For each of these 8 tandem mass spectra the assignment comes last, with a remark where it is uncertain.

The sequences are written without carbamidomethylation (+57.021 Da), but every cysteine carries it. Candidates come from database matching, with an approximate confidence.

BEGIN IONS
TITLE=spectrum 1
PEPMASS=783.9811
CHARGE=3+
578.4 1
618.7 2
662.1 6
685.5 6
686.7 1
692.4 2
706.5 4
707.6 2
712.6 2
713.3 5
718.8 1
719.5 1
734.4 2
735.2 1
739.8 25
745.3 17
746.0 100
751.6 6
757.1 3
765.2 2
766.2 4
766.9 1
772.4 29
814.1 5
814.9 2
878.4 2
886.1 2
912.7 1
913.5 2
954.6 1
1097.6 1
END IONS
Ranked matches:
* QFS(ph)HGHSS(ph)PKFEDGASSAGTR, 0.70
* QFSHGHS(ph)S(ph)PKFEDGASSAGTR, 0.10
* QFS(ph)HGHS(ph)SPKFEDGASSAGTR, 0.10
Too few site-determining ions to place the modification firmly.
Matched peaks (best match):
662.1: y13^2+
706.5: y8
707.6: y8 iso1
739.8: y15-H3PO4^2+
745.3: y14^2+
751.6: p-H3PO4^3+

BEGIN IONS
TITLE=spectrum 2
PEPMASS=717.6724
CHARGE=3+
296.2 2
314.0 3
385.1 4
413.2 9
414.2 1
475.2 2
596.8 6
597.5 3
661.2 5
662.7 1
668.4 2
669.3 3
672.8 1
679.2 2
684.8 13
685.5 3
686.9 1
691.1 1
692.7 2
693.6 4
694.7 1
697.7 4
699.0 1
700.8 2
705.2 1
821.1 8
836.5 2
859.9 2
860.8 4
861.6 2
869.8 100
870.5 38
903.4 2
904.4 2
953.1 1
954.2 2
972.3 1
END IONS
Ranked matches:
* VTLVPPSDS(ph)PELS(ph)PINTPK, 0.70
* VTLVPPS(ph)DSPELS(ph)PINTPK, 0.15
Too few site-determining ions to place the modification firmly.
Matched peaks (best match):
314.0: b3
413.2: b4
414.2: b4 iso1
669.3: y6
692.7: b13-H3PO4^2+
836.5: y7
860.8: y15-H2O^2+
869.8: y15^2+

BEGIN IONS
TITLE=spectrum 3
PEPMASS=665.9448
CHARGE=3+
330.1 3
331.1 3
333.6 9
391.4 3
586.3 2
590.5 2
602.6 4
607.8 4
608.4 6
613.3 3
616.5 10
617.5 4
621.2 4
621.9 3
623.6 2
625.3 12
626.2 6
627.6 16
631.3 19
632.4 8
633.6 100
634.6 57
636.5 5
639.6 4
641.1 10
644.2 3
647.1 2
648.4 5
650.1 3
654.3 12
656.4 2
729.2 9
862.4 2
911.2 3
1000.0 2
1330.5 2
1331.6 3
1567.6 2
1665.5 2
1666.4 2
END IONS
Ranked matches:
* SSSGSRS(ph)PPYEDGYDRR, 0.55
* SSS(ph)GSRSPPYEDGYDRR, 0.10
* SSSGS(ph)RSPPYEDGYDRR, 0.10
* SS(ph)SGSRSPPYEDGYDRR, 0.05
Too few site-determining ions to place the modification firmly.
Matched peaks (best match):
333.6: y5^2+
391.4: y6^2+
616.5: b12-H3PO4^2+
625.3: y10-H2O^2+
631.3: b7-H3PO4
632.4: b7-H3PO4 iso1
633.6: p-H3PO4^3+
648.4: y5-H2O
729.2: b7
1330.5: b12
1567.6: b15-H3PO4
1665.5: b15
1666.4: b15 iso1

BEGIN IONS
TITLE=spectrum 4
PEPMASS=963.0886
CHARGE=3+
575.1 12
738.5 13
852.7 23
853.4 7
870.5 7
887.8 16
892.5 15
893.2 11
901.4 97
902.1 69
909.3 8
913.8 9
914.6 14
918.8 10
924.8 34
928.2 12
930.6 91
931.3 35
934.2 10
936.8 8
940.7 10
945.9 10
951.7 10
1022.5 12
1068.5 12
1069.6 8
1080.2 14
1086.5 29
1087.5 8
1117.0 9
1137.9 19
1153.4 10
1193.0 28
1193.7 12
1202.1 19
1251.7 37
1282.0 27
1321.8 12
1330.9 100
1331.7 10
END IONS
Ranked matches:
* NISAVEDDEIPTGNGEVS(ph)NQPSQNHR, 0.65
* NISAVEDDEIPTGNGEVSNQPS(ph)QNHR, 0.15
* NISAVEDDEIPT(ph)GNGEVSNQPSQNHR, 0.10
Too few site-determining ions to place the modification firmly.
Matched peaks (best match):
738.5: y6
887.8: y24^3+
892.5: y16-H2O^2+ or y25-H3PO4^3+
901.4: y16^2+
909.3: y17-H3PO4^2+
930.6: p-H3PO4^3+
1022.5: y18^2+
1068.5: b10-H2O
1069.6: b10-H2O iso1
1080.2: y19^2+
1086.5: b10
1087.5: b10 iso1
1137.9: y20^2+
1193.0: y21-H2O^2+
1202.1: y21^2+
1251.7: y22^2+
1321.8: y24-H2O^2+
1330.9: y24^2+

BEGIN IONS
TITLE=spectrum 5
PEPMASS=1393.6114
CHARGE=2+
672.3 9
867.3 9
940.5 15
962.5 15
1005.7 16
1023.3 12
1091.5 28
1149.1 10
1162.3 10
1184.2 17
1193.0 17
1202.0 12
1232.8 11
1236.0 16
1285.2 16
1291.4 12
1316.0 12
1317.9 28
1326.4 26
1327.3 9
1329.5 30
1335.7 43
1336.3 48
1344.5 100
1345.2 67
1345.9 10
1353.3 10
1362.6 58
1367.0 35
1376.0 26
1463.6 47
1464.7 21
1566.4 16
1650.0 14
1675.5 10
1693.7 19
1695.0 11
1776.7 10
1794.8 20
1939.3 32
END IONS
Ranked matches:
* KTEDLFLDEEAATTETSGLTS(ph)YPST, 0.35
* KTEDLFLDEEAATTETS(ph)GLTSYPST, 0.20
* KTEDLFLDEEAATTETSGLTSYPS(ph)T, 0.15
* KTEDLFLDEEAATTETSGLT(ph)SYPST, 0.15
Too few site-determining ions to place the modification firmly.
Matched peaks (best match):
962.5: b8
1091.5: b9
1193.0: b22-H3PO4^2+
1285.2: b24-H3PO4^2+
1344.5: p-H3PO4^2+
1362.6: b12
1463.6: b13
1464.7: b13 iso1
1693.7: b15
1776.7: b16-H2O
1794.8: b16

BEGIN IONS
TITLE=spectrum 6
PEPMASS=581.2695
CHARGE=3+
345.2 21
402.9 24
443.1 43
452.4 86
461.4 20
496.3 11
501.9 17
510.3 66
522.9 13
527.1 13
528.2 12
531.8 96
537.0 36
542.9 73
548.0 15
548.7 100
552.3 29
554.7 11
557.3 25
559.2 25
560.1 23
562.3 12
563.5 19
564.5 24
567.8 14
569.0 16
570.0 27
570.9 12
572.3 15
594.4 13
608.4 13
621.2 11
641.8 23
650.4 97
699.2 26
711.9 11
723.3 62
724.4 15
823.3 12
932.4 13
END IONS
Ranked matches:
* GRSSS(ph)PPGNVDGFSIGK, 0.55
* GRS(ph)SSPPGNVDGFSIGK, 0.20
* GRSS(ph)SPPGNVDGFSIGK, 0.10
Too few site-determining ions to place the modification firmly.
Matched peaks (best match):
461.4: b10-H3PO4^2+
510.3: b10^2+
548.7: p-H3PO4^3+
567.8: b11^2+
594.4: y12^2+
608.4: y6
723.3: y7
724.4: y7 iso1

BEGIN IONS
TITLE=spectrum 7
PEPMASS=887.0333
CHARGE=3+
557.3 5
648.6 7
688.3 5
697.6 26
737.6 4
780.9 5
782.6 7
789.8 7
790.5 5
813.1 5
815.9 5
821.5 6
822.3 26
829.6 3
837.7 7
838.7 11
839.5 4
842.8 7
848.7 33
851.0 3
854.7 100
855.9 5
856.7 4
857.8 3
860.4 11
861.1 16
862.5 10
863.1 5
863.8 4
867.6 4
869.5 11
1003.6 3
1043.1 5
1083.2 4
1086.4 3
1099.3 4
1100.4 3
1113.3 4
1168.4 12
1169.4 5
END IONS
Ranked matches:
* TDAFGDNHQLS(ph)PPFS(ph)PSGSPSTPR, 0.40
* TDAFGDNHQLS(ph)PPFSPSGS(ph)PSTPR, 0.15
* TDAFGDNHQLSPPFS(ph)PSGS(ph)PSTPR, 0.10
* TDAFGDNHQLS(ph)PPFSPS(ph)GSPSTPR, 0.10
Too few site-determining ions to place the modification firmly.
Matched peaks (best match):
557.3: y5
697.6: y13^2+
780.9: y14^2+
838.7: b15-H3PO4^2+
854.7: p-H3PO4^3+
1099.3: b10
1168.4: b11-H3PO4
1169.4: b11-H3PO4 iso1

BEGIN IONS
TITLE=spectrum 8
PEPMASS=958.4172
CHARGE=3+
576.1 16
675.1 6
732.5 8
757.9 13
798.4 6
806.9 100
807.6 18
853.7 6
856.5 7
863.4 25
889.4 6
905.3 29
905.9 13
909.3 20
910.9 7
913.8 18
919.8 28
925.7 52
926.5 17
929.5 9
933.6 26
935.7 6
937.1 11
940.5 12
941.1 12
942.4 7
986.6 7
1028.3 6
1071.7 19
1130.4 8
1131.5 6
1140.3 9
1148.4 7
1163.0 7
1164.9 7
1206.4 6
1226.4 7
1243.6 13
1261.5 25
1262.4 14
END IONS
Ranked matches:
* NSQDTWSQGGSLPS(ph)PTPNQITT(ph)PTAK, 0.50
* NSQDTWSQGGSLPS(ph)PTPNQITTPT(ph)AK, 0.15
* NSQDTWSQGGSLPSPT(ph)PNQITT(ph)PTAK, 0.05
* NSQDTWSQGGSLPS(ph)PTPNQIT(ph)TPTAK, 0.05
Too few site-determining ions to place the modification firmly.
Matched peaks (best match):
576.1: y10^2+
675.1: y12^2+
732.5: b6
757.9: y14-H3PO4^2+
806.9: y14^2+
863.4: y15^2+
910.9: b17^2+
925.7: p-H3PO4^3+
929.5: b8-H2O
935.7: y17^2+
1028.3: y19^2+
1071.7: y20^2+
1148.4: b11
1243.6: b12-H2O
1261.5: b12
1262.4: b12 iso1

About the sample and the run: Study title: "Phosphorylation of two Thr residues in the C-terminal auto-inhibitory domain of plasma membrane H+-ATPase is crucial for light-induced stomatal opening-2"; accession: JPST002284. Origin (species): Arabidopsis thaliana. Protease for the digest: trypsin. Instrument for these spectra: LTQ Orbitrap. Fragment masses are of low resolution, good to about 0.5 m/z.